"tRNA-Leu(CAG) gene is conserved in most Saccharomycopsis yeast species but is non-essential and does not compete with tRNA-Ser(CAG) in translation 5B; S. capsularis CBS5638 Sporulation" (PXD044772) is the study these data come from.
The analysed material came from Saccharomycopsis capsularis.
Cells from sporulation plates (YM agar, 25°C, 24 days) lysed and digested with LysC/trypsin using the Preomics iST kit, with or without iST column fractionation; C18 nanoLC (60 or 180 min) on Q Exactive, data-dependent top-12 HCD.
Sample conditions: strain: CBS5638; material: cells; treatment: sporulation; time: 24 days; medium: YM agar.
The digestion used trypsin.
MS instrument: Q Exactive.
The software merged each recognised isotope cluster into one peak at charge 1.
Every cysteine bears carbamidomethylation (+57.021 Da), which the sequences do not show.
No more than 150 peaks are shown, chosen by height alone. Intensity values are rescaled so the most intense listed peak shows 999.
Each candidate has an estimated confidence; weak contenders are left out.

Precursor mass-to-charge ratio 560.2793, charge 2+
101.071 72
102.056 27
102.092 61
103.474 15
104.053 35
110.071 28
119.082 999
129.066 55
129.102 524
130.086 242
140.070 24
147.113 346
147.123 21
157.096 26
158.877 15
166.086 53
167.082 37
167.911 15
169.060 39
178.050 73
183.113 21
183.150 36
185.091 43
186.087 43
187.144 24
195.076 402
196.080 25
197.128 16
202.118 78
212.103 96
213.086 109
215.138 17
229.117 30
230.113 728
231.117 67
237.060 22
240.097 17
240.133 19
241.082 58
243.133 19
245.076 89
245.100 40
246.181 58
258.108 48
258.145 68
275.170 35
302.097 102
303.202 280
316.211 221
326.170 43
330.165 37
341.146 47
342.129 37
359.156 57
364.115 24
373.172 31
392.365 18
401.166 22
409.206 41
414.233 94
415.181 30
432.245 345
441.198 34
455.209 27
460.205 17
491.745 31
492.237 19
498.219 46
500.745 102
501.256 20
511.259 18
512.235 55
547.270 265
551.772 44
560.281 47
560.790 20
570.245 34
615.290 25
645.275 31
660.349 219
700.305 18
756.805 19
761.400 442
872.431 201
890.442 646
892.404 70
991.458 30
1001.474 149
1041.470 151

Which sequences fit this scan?
TQETLDEGVK (prob. 99%)

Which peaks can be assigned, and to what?
101.071  immonium Q
102.056  immonium E
129.102  y_1-H2O+
130.086  y_1-NH3+
147.113  y_1+
157.096  internal-GV
187.144  internal-TL-CO
197.128  internal-TL-H2O
202.118  a_2+
212.103  b_2-H2O+
213.086  b_2-NH3+
215.138  internal-TL
229.117  internal-LD
230.113  b_2+
231.117  b_2+ M+1
240.097  internal-QE-H2O
245.076  internal-DE
246.181  y_2+
258.108  internal-QE
302.097  internal-DEG
303.202  y_3+
330.165  internal-TLD
341.146  b_3-H2O+
342.129  b_3-NH3+
359.156  b_3+
401.166  internal-DEGV
414.233  y_4-H2O+
415.181  internal-LDEG
432.245  y_4+
460.205  b_4+
500.745  y_9-H2O++
547.270  y_5+
551.772  prec-NH3++
560.281  prec++
660.349  y_6+
761.400  y_7+
872.431  y_8-H2O+
890.442  y_8+
1001.474  y_9-NH3+

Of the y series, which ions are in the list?
y1, y2, y3, y4, y5, y6, y7 and y8.